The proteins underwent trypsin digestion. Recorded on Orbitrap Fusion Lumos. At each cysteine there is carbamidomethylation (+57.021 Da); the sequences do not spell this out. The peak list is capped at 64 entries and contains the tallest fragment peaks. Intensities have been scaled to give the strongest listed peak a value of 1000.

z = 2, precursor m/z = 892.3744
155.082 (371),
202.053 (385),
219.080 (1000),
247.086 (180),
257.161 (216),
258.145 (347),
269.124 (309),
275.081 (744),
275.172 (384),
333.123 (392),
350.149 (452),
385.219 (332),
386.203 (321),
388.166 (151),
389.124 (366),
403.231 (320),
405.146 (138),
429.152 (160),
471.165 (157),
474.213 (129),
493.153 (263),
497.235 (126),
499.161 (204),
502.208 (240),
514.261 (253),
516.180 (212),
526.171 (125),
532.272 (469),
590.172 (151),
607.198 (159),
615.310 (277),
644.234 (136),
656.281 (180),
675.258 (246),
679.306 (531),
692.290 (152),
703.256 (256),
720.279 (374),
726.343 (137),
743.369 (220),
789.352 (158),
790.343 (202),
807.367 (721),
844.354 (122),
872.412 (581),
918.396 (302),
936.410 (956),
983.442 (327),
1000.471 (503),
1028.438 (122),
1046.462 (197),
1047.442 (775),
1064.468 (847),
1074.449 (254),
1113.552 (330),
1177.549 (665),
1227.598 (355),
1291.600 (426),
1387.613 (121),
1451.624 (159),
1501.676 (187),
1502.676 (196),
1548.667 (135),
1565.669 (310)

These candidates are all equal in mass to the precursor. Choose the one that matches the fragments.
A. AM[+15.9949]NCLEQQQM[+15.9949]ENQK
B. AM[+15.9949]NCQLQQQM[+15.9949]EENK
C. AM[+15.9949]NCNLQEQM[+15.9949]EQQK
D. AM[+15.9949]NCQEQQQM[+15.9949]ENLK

Choose C, AM[+15.9949]NCNLQEQM[+15.9949]EQQK. How many b and y ions match? 7 for A, 6 for B, 16 for C and 6 for D.

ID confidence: 0.99
Fragment matches:
219.080,b2
936.410,y7
1064.468,y8
1047.442,y8-NH3
275.081,int. NC
807.367,y6
1177.549,y9
872.412,y7-CH4SO
679.306,y5
1000.471,y8-CH4SO
532.272,y4
1291.600,y10
333.123,b3
275.172,y2
720.279,b6
155.082,b2-CH4SO
389.124,int. NCN
1227.598,y10-CH4SO
258.145,y2-NH3
385.219,y3-H2O
1113.552,y9-CH4SO
386.203,y3-NH3
403.231,y3
1565.669,y12
269.124,b3-CH4SO
918.396,y7-H2O
615.310,y5-CH4SO
493.153,b4
703.256,b6-NH3
514.261,y4-H2O
502.208,int. NCNL
743.369,y6-CH4SO
257.161,y2-H2O
790.343,y6-NH3
1046.462,y8-H2O
1502.676,y12-CH4SO M+1
1501.676,y12-CH4SO
247.086,int. NC-CO
656.281,b6-CH4SO
429.152,b4-CH4SO
1451.624,y11
607.198,b5
789.352,y6-H2O
692.290,a6
590.172,b5-NH3
388.166,int. CNL
405.146,int. EQM[+15.9949]